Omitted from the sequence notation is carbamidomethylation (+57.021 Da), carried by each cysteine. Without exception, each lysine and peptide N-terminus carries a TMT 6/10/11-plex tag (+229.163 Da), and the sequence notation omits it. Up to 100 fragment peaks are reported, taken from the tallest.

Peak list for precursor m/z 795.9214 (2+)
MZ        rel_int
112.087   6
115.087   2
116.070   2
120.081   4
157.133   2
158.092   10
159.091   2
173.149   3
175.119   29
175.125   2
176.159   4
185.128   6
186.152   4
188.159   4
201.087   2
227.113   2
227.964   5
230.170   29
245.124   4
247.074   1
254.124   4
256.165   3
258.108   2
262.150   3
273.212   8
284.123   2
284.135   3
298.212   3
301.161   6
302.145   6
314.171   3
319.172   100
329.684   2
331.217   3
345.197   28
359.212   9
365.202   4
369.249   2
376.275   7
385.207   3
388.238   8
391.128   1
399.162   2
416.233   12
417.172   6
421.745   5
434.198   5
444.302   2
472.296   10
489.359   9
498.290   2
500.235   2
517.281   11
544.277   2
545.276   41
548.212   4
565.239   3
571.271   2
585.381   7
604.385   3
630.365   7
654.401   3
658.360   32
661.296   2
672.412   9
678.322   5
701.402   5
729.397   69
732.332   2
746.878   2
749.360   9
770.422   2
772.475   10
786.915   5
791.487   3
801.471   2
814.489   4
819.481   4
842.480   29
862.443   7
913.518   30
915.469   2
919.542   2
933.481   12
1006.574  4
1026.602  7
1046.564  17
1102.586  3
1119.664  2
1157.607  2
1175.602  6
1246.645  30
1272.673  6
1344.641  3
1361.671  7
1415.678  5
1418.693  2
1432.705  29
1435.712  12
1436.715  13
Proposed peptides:
* DAELAIALMDGSR, probability 99%
Modified residues: only the fixed ones
Formula: C64[13C]4H116N17[15N]O23S
Calculated monoisotopic mass: 1589.8286 Da
Precursor error: -0.2 ppm
Matched intensity: 72%
Backbone bonds with an ion: 12 of 12
Source protein: FI21236p1 (rump, Q9VHC7)
Location: 609-621
Protein's organism: Drosophila melanogaster
Residues whose order the peaks leave open: none
Identified fragments: {"175.12": "y(1)", "262.15": "y(2)", "319.17": "y(3)", "434.20": "y(4)", "565.24": "y(5)", "678.32": "y(6)", "749.36": "y(7)", "862.44": "y(8)", "933.48": "y(9)", "1046.56": "y(10)", "1175.60": "y(11)", "1246.65": "y(12)", "345.20": "b(1)", "416.23": "b(2)", "545.28": "b(3)", "658.36": "b(4)", "729.40": "b(5)", "842.48": "b(6)", "913.52": "b(7)", "1026.60": "b(8)", "1272.67": "b(10)", "158.09": "y(1)-NH3", "245.12": "y(2)-NH3", "301.16": "y(3)-H2O", "302.15": "y(3)-NH3", "417.17": "y(4)-NH3", "548.21": "y(5)-NH3", "661.30": "y(6)-NH3", "732.33": "y(7)-NH3", "915.47": "y(9)-H2O", "388.24": "a(2)", "517.28": "a(3)", "630.37": "a(4)", "701.40": "a(5)", "814.49": "a(6)", "786.92": "precursor-H2O++", "157.13": "internal LA-CO", "185.13": "internal LA", "201.09": "internal AE", "247.07": "internal MD", "256.17": "internal AIA", "298.21": "internal LAI", "314.17": "internal AEL", "369.25": "internal LAIA", "385.21": "internal AELA", "391.13": "internal MDGS", "112.09": "imm R-NH3", "230.17": "intact tag"}

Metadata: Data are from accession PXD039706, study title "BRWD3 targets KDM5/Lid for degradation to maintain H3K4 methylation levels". The sample is from Drosophila melanogaster. Recorded for this sample: material: embryos; time: 18-24 h after egg laying; extract: anti-HA immunoprecipitation; mixed conditions: BRWD3-HA IP and Oregon-R control IP, 3 replicates each. Cleavage enzyme: trypsin. Instrument: Orbitrap Fusion (fragmentation by HCD).